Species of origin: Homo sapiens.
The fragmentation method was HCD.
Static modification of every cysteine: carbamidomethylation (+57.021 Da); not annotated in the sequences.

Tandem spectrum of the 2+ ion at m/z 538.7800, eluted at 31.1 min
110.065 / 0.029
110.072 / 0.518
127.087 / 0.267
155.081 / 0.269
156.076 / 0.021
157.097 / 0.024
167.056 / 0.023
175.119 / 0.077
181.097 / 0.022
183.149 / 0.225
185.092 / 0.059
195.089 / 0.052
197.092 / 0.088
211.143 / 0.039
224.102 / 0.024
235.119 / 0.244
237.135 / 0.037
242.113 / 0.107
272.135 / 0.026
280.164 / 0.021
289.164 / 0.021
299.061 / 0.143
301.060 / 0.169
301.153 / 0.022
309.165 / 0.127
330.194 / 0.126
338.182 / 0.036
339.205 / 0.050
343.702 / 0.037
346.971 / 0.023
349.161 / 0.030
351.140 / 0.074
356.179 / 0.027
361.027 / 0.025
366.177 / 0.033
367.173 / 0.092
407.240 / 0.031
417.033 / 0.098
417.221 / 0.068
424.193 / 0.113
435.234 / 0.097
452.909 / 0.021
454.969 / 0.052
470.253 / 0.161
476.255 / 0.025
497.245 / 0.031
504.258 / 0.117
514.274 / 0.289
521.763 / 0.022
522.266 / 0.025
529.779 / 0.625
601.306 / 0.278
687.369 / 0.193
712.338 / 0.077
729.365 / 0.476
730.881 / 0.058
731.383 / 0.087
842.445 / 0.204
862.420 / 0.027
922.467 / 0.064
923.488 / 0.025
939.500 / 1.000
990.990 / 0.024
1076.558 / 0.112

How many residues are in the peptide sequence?
Length: 9 residues.

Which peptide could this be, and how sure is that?
HPIQSPQNR (prob. 0.90)

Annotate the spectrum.
939.500 = y(8) | 529.779 = prec-H2O++ | 110.072 = H immonium | 729.365 = y(6) | 514.274 = y(4) | 601.306 = y(5) | 235.119 = b(2) | 183.149 = internal PI-CO | 842.445 = y(7) | 470.253 = y(8)++ | 330.194 = b(3)-H2O | 1076.558 = prec | 712.338 = y(6)-NH3 | 175.119 = y(1) | 417.221 = y(3) | 922.467 = y(8)-NH3 | 185.092 = internal SP | 339.205 = internal PIQ | 211.143 = internal PI | 497.245 = y(4)-NH3 | 356.179 = y(6)-H2O++ | 272.135 = y(2)-NH3 | 476.255 = b(4) | 157.097 = internal SP-CO | 301.153 = y(5)++ | 289.164 = y(2)